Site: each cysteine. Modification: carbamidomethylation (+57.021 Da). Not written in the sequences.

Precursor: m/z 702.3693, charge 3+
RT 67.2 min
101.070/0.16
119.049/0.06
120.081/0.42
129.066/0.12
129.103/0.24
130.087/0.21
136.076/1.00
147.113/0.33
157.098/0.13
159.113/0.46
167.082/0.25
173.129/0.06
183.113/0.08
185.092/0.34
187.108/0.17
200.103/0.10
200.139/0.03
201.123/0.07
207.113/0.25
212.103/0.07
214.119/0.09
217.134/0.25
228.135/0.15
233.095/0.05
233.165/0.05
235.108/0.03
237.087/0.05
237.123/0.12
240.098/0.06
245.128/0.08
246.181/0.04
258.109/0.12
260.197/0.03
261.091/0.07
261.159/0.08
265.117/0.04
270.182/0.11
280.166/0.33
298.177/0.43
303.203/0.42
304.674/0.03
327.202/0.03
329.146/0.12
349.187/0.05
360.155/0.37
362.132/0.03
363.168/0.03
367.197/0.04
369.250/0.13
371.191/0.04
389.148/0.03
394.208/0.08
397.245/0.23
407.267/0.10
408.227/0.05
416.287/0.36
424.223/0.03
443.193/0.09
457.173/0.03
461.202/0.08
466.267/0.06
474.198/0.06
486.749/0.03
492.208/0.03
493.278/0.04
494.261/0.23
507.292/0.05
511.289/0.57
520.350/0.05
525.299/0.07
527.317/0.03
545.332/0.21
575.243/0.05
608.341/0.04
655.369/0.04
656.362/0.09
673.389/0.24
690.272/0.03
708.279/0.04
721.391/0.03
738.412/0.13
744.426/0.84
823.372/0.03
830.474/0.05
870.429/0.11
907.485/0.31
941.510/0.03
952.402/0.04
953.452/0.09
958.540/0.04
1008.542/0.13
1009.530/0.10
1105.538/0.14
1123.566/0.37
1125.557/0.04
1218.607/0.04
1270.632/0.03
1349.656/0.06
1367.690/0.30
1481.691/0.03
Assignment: AGVPSIVNPFDTYAQEIGVK, high
Mods: none | Share of listed intensity explained: 79% | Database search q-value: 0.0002 | Neutral mass: 2104.086 Da | Order not shown by the fragments: A1-G2, P4-I6, V7-N8
Interpreted peaks: 136.076 -> Y immonium; 744.426 -> y7; 511.289 -> int(PSIVN); 298.177 -> int(PSI); 120.081 -> F immonium; 303.203 -> y3; 1123.566 -> y10; 360.155 -> int(PFD); 416.287 -> y4; 185.092 -> int(PS); 147.113 -> y1; 280.166 -> int(PSI-H2O); 907.485 -> y8; 1367.690 -> y12; 217.134 -> int(PF-CO); 167.082 -> int(PS-H2O); 207.113 -> int(YA-CO); 673.389 -> y6; 129.103 -> y1-H2O; 397.245 -> int(VPSI); 545.332 -> y5; 130.087 -> y1-NH3; 101.070 -> a2; 228.135 -> b3; 1008.542 -> y9; 157.098 -> int(GV); 738.412 -> b8; 329.146 -> int(AQE); 129.066 -> b2; 258.109 -> int(QE); 237.123 -> int(TY-CO); 270.182 -> int(IGV); 200.103 -> int(AQ); 656.362 -> y6-NH3; 214.119 -> int(VN); 461.202 -> int(PFDT); 394.208 -> b5-H2O; 245.128 -> int(PF); 183.113 -> int(SI-H2O); 212.103 -> int(NP); 525.299 -> b6; 201.123 -> int(SI); 474.198 -> int(NPFD); 173.129 -> int(SI-CO); 240.098 -> int(QE-H2O); 507.292 -> b6-H2O; 371.191 -> int(QEI); 265.117 -> int(TY); 246.181 -> y2; 608.341 -> int(PSIVNP); 721.391 -> b8-NH3; 1270.632 -> y11; 363.168 -> int(YAQ); 492.208 -> int(YAQE); 200.139 -> a3; 235.108 -> int(YA); 527.317 -> y5-H2O; 327.202 -> int(IVN)

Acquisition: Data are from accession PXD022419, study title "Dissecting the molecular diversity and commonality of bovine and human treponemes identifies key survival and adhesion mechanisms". Conditions of this sample: organism: Treponema pedis; material: cell pellet. The protease here was trypsin. MS used: Q Exactive.